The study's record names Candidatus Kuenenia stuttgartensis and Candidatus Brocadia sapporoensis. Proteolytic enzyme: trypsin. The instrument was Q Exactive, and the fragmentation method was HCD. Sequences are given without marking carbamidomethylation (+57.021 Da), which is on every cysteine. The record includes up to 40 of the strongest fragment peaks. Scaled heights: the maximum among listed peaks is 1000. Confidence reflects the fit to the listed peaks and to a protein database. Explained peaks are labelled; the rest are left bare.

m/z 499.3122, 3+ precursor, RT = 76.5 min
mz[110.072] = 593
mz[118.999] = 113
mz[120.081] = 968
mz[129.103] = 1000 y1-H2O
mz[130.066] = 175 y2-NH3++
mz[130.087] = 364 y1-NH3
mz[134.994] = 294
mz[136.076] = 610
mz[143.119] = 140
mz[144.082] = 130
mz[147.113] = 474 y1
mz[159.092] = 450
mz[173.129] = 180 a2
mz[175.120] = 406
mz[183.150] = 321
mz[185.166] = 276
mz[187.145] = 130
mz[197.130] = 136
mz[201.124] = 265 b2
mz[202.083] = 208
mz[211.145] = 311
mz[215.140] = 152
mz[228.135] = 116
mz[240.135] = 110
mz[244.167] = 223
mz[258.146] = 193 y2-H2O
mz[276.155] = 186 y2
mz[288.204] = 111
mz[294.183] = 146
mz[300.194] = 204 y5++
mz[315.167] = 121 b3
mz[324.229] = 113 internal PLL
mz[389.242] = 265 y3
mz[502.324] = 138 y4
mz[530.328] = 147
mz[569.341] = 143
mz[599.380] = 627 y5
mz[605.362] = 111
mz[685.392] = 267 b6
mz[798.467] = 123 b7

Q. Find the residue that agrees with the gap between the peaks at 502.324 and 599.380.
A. The two peaks differ by 97.056; this matches proline (P), residue mass 97.053.

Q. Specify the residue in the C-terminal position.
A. Lysine, symbol K.

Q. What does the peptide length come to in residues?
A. It has 13 residues.

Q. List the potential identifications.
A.
1) ISNIKELVPLLEK: 0.99

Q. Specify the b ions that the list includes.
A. b2, b3, b6 and b7.